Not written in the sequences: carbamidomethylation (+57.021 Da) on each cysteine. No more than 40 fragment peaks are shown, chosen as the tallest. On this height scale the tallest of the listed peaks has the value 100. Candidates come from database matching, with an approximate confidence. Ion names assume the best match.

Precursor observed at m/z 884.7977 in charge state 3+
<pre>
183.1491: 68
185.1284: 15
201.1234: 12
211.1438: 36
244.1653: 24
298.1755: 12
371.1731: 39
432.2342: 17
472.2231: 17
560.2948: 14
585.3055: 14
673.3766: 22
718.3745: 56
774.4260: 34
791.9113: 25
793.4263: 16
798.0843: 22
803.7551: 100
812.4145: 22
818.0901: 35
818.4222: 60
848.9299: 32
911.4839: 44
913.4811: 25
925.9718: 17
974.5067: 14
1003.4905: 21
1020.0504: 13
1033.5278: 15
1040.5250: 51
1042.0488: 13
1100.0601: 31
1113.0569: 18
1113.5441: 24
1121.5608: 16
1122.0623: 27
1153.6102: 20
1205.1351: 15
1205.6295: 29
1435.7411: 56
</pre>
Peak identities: 432.2342: y3; 560.2948: y4; 673.3766: y5; 774.4260: y6; 911.4839: y7; 1040.5250: y8; 1153.6102: y9; 1435.7411: y12; 718.3745: y12++; 791.9113: y13++; 848.9299: y14++; 1020.0504: y17++; 1100.0601: y18++; 1205.1351: y20++; 803.7551: y20+++; 371.1731: PIC internal; 472.2231: PICT internal; 585.3055: PICTL internal; 1205.6295: y20++ iso1
ID: (+43.01)-SIPICTLKNFPNAIEHTLQWAR
Match confidence: confident
Modified residues: carbamylation on the N-terminus | Molecular formula: C119H186N34O33S | Error: +2.7 ppm | Explained intensity: 55% | Backbone bonds with an ion: 13 of 21 | Precursor neutral mass: 2651.371 Da | Order not shown by the fragments: S1-I2, P3-I4, T6-K8, P11-A13, W20-R22

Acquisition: The sample was taken from Homo sapiens. The peptides result from digestion with trypsin. Fragmentation mode: HCD.